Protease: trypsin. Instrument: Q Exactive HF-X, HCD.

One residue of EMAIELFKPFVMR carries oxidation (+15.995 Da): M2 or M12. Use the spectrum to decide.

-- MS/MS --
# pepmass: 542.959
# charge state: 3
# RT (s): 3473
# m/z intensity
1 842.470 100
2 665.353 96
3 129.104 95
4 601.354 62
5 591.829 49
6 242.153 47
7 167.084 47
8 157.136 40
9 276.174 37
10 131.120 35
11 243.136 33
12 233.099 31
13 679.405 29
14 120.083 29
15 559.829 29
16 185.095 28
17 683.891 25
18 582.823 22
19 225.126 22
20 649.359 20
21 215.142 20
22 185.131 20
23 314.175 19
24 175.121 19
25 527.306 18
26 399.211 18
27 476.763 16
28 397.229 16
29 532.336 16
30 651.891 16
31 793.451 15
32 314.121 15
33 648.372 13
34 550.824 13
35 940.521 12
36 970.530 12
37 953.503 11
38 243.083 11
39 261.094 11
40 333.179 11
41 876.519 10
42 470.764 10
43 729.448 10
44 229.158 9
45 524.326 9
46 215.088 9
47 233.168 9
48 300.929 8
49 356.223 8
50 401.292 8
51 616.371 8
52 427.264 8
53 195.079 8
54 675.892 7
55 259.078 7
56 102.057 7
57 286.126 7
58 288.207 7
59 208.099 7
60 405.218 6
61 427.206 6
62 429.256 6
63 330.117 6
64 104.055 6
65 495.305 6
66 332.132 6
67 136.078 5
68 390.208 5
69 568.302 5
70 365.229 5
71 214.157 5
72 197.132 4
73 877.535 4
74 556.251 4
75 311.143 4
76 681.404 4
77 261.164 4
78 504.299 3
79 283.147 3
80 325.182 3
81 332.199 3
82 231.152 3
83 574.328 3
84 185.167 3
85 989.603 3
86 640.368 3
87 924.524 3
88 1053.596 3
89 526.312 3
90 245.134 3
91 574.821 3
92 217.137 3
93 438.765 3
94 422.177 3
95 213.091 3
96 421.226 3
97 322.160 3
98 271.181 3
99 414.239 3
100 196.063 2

Compatible with y9++ at 591.829, y5 at 665.353 and y11++ at 683.891: M12. Not compatible: M2. EMAIELFKPFVM[Oxidation]R, with M12 as the site.

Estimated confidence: very high, 99%
Peak labels:
y1: 175.121
y2: 322.160
y3: 421.226
y4: 568.302
y5: 665.353
y5++: 333.179
y6: 793.451
y6++: 397.229
y7: 940.521
y7++: 470.764
y8++: 527.306
y9++: 591.829
y10++: 648.372
y11++: 683.891
b2: 261.094
b3: 332.132
y4-CH4SO: 504.299
y5-CH4SO: 601.354
y6-CH4SO: 729.448
y6-CH4SO++: 365.229
y7-CH4SO: 876.519
y7-CH4SO++: 438.765
y8-CH4SO: 989.603
y8-CH4SO++: 495.305
y9-CH4SO++: 559.829
y9-H2O++: 582.823
y10-CH4SO++: 616.371
y11-CH4SO++: 651.891
b2-H2O: 243.083
b3-H2O: 314.121
b4-H2O: 427.206
b5-H2O: 556.251
a1: 102.057
a2: 233.099
internal-AIE: 314.175
internal-IEL: 356.223
internal-ELF: 390.208
internal-AIEL: 427.264
immonium M: 104.055
immonium F: 120.083
Probably mixed in: IQYFMLLR [z=2] - b2 242.153, y2 288.207, y3 401.292, b3 405.218, y4 532.336, y5 679.405, y6 842.470, y7 970.530